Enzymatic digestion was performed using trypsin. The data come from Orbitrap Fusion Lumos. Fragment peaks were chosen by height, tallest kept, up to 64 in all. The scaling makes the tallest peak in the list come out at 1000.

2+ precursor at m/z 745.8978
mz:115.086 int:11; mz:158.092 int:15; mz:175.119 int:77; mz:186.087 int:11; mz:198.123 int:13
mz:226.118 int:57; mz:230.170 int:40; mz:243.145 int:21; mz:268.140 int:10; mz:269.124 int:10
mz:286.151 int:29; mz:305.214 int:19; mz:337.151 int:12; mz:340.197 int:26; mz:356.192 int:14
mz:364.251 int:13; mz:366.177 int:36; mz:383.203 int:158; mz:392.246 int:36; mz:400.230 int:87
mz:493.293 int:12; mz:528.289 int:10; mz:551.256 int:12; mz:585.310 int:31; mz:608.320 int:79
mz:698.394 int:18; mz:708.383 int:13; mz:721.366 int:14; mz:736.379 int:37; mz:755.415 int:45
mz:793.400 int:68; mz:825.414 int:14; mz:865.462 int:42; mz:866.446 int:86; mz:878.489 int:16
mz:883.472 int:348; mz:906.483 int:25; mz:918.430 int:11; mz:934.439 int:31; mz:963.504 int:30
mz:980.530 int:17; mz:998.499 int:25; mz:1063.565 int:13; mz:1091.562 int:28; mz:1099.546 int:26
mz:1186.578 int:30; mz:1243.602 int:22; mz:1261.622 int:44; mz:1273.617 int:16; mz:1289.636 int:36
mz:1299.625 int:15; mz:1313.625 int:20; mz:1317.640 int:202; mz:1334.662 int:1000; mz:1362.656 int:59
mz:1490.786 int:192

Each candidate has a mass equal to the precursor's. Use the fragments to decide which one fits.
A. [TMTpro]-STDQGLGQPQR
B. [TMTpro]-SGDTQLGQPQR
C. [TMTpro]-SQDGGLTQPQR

Candidate A. Count the b and y ions that match: 17 for A, 11 for B and 7 for C.

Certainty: secure, 99%
Peak assignments:
y1-NH3	158.092
y1	175.119
y2-NH3	286.151
cleaved tag	305.214
QGLG internal	356.192
a1	364.251
y3-NH3	383.203
b1	392.246
y3	400.230
b2	493.293
y4	528.289
y5	585.310
b3	608.320
y6	698.394
a4	708.383
b4	736.379
y7	755.415
b5	793.400
y8-NH3	866.446
a6	878.489
y8	883.472
b6	906.483
b7	963.504
y9	998.499
a8	1063.565
b8	1091.562
y10	1099.546
prec	1490.786